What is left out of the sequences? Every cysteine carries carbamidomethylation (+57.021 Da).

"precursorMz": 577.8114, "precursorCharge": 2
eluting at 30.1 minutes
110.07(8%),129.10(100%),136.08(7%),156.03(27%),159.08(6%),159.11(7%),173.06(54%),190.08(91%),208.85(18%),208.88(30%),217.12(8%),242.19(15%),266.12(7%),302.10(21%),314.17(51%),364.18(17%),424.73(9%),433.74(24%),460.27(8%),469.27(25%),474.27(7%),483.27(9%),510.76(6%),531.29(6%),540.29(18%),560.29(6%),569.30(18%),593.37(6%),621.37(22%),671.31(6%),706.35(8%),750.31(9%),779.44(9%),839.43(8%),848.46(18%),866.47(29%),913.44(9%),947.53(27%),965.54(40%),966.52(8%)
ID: LKELHSASVNG
Match confidence: very strong, 98%
Calculated monoisotopic mass: 1153.6091 Da | Matched intensity: 53% | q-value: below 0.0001 | From protein: Divalent metal cation transporter (BSQ49_10330, A0A3S6QR63) | Organism: Liquorilactobacillus hordei
Matched peaks: 110.07: immonium H, 159.08: int. SA, 173.06: y2-NH3, 190.08: y2, 242.19: b2, 424.73: b8-H2O++, 433.74: b8++, 474.27: b9-H2O++, 483.27: b9++, 531.29: b10-H2O++, 540.29: b10++, 569.30: p-NH3++, 621.37: b5, 671.31: y7, 779.44: b7, 848.46: b8-H2O, 866.47: b8, 913.44: y9, 947.53: b9-H2O, 965.54: b9

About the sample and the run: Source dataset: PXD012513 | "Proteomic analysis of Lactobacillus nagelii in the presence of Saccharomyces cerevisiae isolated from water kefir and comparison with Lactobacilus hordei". Digestion of the proteins employed trypsin. Fragmentation: HCD; instrument: Q Exactive HF.